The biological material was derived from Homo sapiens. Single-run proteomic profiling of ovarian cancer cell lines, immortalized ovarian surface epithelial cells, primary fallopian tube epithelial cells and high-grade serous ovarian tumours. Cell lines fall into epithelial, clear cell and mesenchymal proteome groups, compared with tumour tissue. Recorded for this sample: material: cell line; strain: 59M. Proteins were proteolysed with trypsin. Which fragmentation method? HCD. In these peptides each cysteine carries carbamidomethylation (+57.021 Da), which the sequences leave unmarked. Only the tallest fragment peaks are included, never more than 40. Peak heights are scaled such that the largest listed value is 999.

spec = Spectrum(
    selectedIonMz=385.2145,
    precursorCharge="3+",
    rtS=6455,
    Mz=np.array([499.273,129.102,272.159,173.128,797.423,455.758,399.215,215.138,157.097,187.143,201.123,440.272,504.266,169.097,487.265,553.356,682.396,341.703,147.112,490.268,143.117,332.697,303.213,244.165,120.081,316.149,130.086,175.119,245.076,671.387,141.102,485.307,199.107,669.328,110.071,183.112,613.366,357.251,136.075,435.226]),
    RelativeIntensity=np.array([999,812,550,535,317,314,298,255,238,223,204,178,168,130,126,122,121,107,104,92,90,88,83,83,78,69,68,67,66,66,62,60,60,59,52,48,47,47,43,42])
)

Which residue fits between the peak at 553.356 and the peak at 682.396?
A residue mass of 129.043, that of glutamate (E), matches the observed gap of 129.040.

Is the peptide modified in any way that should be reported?
Modified: yes (carbamylation on the N-terminus).

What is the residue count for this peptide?
The peptide has 9 residues.

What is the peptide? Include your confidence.
(+43.01)-LSLDELHRK
How sure: firm

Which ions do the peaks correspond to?
imm(H) at 110.071, a1 at 129.102, y1-NH3 at 130.086, y1 at 147.112, b1 at 157.097, int SL-CO at 173.128, int SL-H2O at 183.112, int SL at 201.123, int DE at 245.076, y2 at 303.213, int SLD at 316.149, y5-H2O^2 at 332.697, y5^2 at 341.703, y6^2 at 399.215, y3 at 440.272, y7^2 at 455.758, y8-H2O^2 at 490.268, y8^2 at 499.273, b8^2 at 504.266, y4 at 553.356, y5 at 682.396, y6 at 797.423

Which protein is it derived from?
Sodium/potassium-transporting ATPase subunit alpha-1 (ATP1A1, P05023), residues 46 to 54.

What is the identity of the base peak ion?
m/z 499.273 represents y8^2, namely the last 8 residues (SLDELHRK), charge 2+.

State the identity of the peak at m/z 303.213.
That peak, m/z 303.213, is y2: the last 2 residues (RK), charge 1+.